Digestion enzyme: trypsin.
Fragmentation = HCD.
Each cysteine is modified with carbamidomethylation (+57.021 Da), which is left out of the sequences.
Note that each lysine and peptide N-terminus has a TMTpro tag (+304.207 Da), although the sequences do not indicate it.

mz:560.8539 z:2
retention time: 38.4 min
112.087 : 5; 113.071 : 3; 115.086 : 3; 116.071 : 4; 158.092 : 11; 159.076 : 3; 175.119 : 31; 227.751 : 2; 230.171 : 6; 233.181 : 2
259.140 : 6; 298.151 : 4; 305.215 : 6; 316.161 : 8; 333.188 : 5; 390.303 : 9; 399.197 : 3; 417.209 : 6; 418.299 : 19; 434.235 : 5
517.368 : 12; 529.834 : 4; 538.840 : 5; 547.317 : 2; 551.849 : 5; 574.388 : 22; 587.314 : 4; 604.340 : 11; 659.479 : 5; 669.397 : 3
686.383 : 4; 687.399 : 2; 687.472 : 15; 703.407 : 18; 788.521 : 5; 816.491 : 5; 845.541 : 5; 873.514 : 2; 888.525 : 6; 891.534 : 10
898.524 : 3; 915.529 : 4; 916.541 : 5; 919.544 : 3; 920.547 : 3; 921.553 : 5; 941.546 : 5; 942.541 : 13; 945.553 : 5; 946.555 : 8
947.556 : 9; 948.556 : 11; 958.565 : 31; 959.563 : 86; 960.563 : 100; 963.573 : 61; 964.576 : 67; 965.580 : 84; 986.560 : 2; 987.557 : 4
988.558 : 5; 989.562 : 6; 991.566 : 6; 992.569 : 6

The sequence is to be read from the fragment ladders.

For precursor m/z 560.8539 and charge 2+: neutral mass 1119.693 Da.

y ions in order from the C-terminus, measured from water plus a proton (19.018):
y1 175.119: +156.101 = R
y3 333.188: +158.069 = possibly A + S, or G + T (order not shown)
y4 434.235: +101.047 = T
y5 547.317: +113.082 = L/I
y6 604.340: +57.023 = G
y7 703.407: +99.067 = V
Beyond the last y ion, up to the whole peptide (MH+): 417.29 = L/I with the terminal +304.21

b series, N-terminal residue first, counted from a proton (1.007):
b1 418.299: +417.292 = L/I with the terminal +304.21
b2 517.368: +99.069 = V
b3 574.388: +57.020 = G
b4 687.472: +113.084 = L/I
b5 788.521: +101.049 = T
b6 845.541: +57.020 = G
From the last b ion to the whole peptide (MH+ - H2O): 257.15 = possibly R + T (order not shown)

The complement of y 175.119 lies 101.05 from b 845.541: T

The matched peptide reads LVGLTGTR and has a calculated mass of 1119.694 Da. The mass differences alone cannot distinguish L from I.

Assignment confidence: confident, 99%
Matched peaks:
| m/z | ion |
|---|---|
| 175.12 | y1 |
| 574.39 | b3 |
| 418.30 | b1 |
| 703.41 | y7 |
| 687.47 | b4 |
| 517.37 | b2 |
| 604.34 | y6 |
| 158.09 | y1-NH3 |
| 390.30 | a1 |
| 316.16 | y3-NH3 |
| 259.14 | y2-NH3 |
| 417.21 | y4-NH3 |
| 305.22 | whole tag |
| 788.52 | b5 |
| 845.54 | b6 |
| 333.19 | y3 |
| 112.09 | Imm-R-NH3 |
| 434.24 | y4 |
| 551.85 | precursor-H2O^2 |
| 659.48 | a4 |
| 587.31 | y6-NH3 |
| 686.38 | y7-NH3 |
| 547.32 | y5 |